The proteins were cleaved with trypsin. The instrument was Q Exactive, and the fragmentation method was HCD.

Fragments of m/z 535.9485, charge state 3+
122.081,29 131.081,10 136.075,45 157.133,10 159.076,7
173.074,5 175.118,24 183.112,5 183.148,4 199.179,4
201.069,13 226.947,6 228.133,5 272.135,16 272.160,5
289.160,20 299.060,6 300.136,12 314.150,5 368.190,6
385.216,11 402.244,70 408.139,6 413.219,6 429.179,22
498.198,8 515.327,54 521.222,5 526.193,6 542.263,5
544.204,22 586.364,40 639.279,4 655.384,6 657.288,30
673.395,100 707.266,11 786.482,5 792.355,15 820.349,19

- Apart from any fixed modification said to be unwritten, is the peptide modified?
  The answer is no.

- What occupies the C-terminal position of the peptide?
  R, that is, arginine.

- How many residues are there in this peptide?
  The peptide is 14 residues long.

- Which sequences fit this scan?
  #1 LPCVEDYLSAILNR	0.99

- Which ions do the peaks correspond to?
  131.081 SA-CO internal; 136.075 Y immonium; 159.076 SA internal; 173.074 PC-CO internal; 175.118 y1; 183.148 a2; 201.069 PC internal; 228.133 LN internal; 272.135 y2-NH3; 272.160 LSA internal; 289.160 y2; 300.136 PCV internal; 314.150 b3; 385.216 y3-NH3; 402.244 y3; 408.139 EDY internal; 413.219 b4; 429.179 PCVE internal; 515.327 y4; 521.222 EDYL internal; 542.263 b5; 544.204 PCVED internal; 586.364 y5; 639.279 b6-H2O; 655.384 y6-H2O; 657.288 b6; 673.395 y6; 707.266 PCVEDY internal; 786.482 y7; 792.355 a7; 820.349 b7

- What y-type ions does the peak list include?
  y1, y2, y3, y4, y5, y6 and y7.

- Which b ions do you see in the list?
  b3, b4, b5, b6 and b7.

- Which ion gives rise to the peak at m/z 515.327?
  That peak, m/z 515.327, is y4: the last 4 residues (ILNR), charge 1+.